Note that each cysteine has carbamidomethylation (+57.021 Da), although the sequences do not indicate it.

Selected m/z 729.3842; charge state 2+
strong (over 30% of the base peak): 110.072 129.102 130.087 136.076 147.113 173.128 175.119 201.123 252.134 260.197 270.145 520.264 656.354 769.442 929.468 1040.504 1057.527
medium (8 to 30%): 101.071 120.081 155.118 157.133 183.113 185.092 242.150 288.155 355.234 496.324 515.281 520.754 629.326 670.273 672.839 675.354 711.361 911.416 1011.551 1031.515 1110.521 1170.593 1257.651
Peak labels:
y1 +K	147.113
y2 +I	260.197
y4 +HV	496.324
y5 +C	656.354
y6 +I	769.442
y7 +C	929.468
y8 +Q	1057.527
y10 +SI	1257.651
y10++	629.326
y11++ +S	672.839
b2 +LS	201.123
b3 +S	288.155
y1-H2O	129.102
y1-NH3	130.087
y8-NH3	1040.504
y8-NH3++	520.754
b2-H2O	183.113
b3-H2O	270.145
a2	173.128
int(IQ)	242.150
imm(Q)	101.071
imm(H)	110.072
Candidate peptides:
#1 LSSIQCICHVIK 99%
Formula: C62H108N18O18S2
Precursor error: +0.6 ppm
Bond coverage: 10 of 11
Observed mass: 1456.754 Da

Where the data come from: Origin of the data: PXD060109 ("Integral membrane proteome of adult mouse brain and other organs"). Origin (species): Mus musculus. Label-free quantitative proteomics of integral membrane fractions from brain and other organs of adult wild-type mice, used to compare the abundance of calcium transport systems (PMCA, NCX, SERCA) across tissues. There is one run per tissue. Sample details: genotype: wild type; material: intestine; extract: integral membrane fraction (carbonate-extracted); time: adult. The digestion used trypsin.